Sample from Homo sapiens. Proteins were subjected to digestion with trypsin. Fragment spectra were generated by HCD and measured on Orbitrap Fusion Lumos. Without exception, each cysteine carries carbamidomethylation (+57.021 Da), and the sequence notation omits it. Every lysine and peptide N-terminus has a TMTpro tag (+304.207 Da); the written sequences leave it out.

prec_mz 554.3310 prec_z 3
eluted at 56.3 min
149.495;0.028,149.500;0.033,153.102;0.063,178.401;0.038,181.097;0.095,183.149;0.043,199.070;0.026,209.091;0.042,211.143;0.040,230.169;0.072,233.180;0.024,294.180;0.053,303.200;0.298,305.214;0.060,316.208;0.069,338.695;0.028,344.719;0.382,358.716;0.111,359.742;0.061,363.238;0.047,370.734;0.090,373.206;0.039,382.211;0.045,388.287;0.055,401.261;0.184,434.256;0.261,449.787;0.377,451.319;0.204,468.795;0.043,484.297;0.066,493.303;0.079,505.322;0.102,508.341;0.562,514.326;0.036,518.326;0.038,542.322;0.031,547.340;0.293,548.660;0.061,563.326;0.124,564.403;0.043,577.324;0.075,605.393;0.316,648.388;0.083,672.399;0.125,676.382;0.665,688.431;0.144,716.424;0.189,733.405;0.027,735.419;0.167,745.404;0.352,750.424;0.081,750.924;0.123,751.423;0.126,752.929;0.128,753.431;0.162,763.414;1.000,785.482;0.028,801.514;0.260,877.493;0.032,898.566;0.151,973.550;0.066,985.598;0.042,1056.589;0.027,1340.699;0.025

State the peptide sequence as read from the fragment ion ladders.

The 3+ precursor ion, m/z 554.3310, has neutral mass 1659.971 Da.

y ions in order from the C-terminus, measured from water plus a proton (19.018):
y1 451.319: +432.301 = K(+304.21)
y2 508.341: +57.022 = G
y3 605.393: +97.052 = P
y4 688.431: +83.038 = T(-18.01)
y5 801.514: +113.083 = L/I
y6 898.566: +97.052 = P
y7 985.598: +87.032 = S
Subtracting the last y ion from MH+: 675.38 = an unresolved gap

We read the b series from the N-terminus, starting from a proton (1.007):
b1 434.256: +433.249 = E with the terminal +304.21
b2 547.340: +113.084 = L/I
b3 676.382: +129.042 = E
b4 763.414: +87.032 = S
b6 973.550: +210.136 = tentatively L/I + P, order unknown
b7 1056.589: +83.039 = T(-18.01)
From the last b ion to the whole peptide (MH+, less water): 586.38 = an unresolved gap

We match the spectrum to ELESPLT[Dehydrated]PGK, calculated mass 1659.969 Da. The masses do not tell L from I, so that choice is not read from the ladders.

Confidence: strong
Fragment annotation: 153.10 internal T[Dehydrated]P-28; 181.10 internal T[Dehydrated]P; 183.15 internal PL-28; 211.14 internal PL; 294.18 internal PLT[Dehydrated]; 303.20 y3^2; 305.21 whole tag; 344.72 y4^2; 401.26 y5^2; 434.26 b1; 449.79 y6^2; 451.32 y1; 484.30 y7-18^2; 493.30 y7^2; 508.34 y2; 547.34 b2; 605.39 y3; 648.39 a3; 676.38 b3; 688.43 y4; 735.42 a4; 745.40 b4-18; 763.41 b4; 801.51 y5; 898.57 y6; 973.55 b6; 985.60 y7; 1056.59 b7